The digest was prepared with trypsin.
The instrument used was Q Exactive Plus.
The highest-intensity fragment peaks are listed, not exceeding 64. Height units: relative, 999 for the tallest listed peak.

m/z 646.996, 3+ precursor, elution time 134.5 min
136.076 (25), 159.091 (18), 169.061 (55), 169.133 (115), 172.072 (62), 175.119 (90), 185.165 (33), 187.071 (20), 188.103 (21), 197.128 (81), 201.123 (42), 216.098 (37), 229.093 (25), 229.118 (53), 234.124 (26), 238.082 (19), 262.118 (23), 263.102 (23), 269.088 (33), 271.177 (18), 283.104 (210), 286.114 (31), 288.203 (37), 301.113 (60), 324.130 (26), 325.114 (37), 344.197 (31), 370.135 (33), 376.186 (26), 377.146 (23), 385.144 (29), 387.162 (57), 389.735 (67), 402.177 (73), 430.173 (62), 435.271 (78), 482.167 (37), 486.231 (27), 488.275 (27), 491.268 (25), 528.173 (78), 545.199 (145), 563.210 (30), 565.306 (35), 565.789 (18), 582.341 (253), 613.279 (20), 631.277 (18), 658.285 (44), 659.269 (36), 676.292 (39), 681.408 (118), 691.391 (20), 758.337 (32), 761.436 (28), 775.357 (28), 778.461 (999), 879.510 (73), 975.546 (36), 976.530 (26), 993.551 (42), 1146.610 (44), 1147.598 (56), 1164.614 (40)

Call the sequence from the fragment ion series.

The uncharged mass of the precursor at m/z 646.996 (3+) is 1937.966 Da.

y-ion ladder, read starting at the C-terminus, from H2O plus a proton (19.018):
y1 175.119: +156.101 = R
y2 288.203: +113.084 = L/I
y3 435.271: +147.068 = F
y4 582.341: +147.070 = F
y5 681.408: +99.067 = V
y6 778.461: +97.053 = P
y7 879.510: +101.049 = T
y8 993.551: +114.041 = N
y10 1164.614: +171.063 = a gap (could be G + N, in either order)
The whole peptide (MH+) lies 774.36 above the last y ion, matching an unread stretch

b fragments, read from the N-terminus, starting with one proton (1.007):
b? 187.071: +186.064 = a gap (could be W, or A + D, or E + G, in either order)
b? 301.113: +114.042 = N
b? 563.210: +262.097 = a gap (could be D + F, or M + M, in either order)
b? 676.292: +113.082 = L/I
b? 775.357: +99.065 = V

What the steps support is {186.064}N{262.097}LV{171.063}NTPVFFLR; they leave the rest open. L = Leu or Ile.

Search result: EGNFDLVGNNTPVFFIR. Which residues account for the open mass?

EG accounts for the 186.064 gap (calc. 186.064).
FD accounts for the 262.097 gap (calc. 262.095).
GN accounts for the 171.063 gap (calc. 171.064).
Total: 1937.964 Da calculated, 1937.966 Da from the precursor.

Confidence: confident, 99%
Assignments: {"169.06": "b2-H2O+", "169.13": "int. PV-CO", "172.07": "int. GN", "175.12": "y1+", "187.07": "b2+", "188.10": "int. NT-CO", "197.13": "int. PV", "201.12": "int. DL-CO", "216.10": "int. NT", "229.09": "int. NN", "229.12": "int. DL", "234.12": "int. NF-CO", "262.12": "int. NF", "263.10": "int. FD", "271.18": "y2-NH3+", "283.10": "b3-H2O+", "286.11": "int. GNN", "288.20": "y2+", "301.11": "b3+", "344.20": "int. PVF", "376.19": "int. FDL", "377.15": "int. NFD", "387.16": "int. GNNT", "389.74": "y6++", "430.17": "b4-H2O+", "435.27": "y3+", "488.28": "y8-H2O++", "491.27": "int. PVFF", "545.20": "b5-H2O+", "563.21": "b5+", "582.34": "y4+", "658.29": "b6-H2O+", "659.27": "b6-NH3+", "676.29": "b6+", "681.41": "y5+", "758.34": "b7-NH3+", "761.44": "y6-NH3+", "775.36": "b7+", "778.46": "y6+", "879.51": "y7+", "975.55": "y8-H2O+", "976.53": "y8-NH3+", "993.55": "y8+", "1146.61": "y10-H2O+", "1147.60": "y10-NH3+", "1164.61": "y10+"}